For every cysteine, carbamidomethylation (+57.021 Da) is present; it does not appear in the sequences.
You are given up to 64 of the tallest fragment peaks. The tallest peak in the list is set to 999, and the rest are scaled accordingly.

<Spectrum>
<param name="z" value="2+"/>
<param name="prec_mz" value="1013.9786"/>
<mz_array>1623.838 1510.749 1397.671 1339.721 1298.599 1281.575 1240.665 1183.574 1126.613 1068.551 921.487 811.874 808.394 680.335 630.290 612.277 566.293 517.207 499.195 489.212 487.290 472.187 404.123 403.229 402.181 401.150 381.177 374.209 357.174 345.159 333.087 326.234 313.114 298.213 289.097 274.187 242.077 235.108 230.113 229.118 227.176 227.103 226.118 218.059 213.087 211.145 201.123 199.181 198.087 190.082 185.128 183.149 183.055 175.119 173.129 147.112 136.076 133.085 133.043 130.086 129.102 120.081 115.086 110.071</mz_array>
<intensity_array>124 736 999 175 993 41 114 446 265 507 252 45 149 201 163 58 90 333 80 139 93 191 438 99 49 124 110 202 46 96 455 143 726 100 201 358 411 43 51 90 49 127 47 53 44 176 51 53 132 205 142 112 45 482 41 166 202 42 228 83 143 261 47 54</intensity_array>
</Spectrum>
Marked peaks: imm(F) at 120.081 | imm(C(cam)) at 133.043 | imm(Y) at 136.076 | y1 at 175.119 | internal AL at 185.128 | internal LL-CO at 199.181 | internal EV-CO at 201.123 | internal GC at 218.059 | internal LL at 227.176 | internal EV at 229.118 | y2 at 274.187 | internal GCA at 289.097 | internal ALL at 298.213 | b3 at 333.087 | internal CAL at 345.159 | internal GCAL at 402.181 | y3 at 403.229 | b4 at 404.123 | a5 at 489.212 | b5-H2O at 499.195 | b5 at 517.207 | y4 at 566.293 | b6-H2O at 612.277 | b6 at 630.290 | y5 at 680.335 | y6 at 808.394 | y7 at 921.487 | y8 at 1068.551 | y9 at 1183.574 | y10-NH3 at 1281.575 | y10 at 1298.599 | y11 at 1397.671 | y12 at 1510.749 | y13 at 1623.838
Match: DGCALLVDDFLQNYEVR, probability 99%
PTMs: only the fixed ones | Chemical formula: C88H135N23O30S | Explained intensity: 67% | Cleavages seen: 14 of 16

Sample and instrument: The study covers Spodoptera frugiperda and Trichoplusia ni. Protein digestion was performed with trypsin. Peaks come from MaxQuant's processed lists, in which most multiply charged fragments are given as 1+.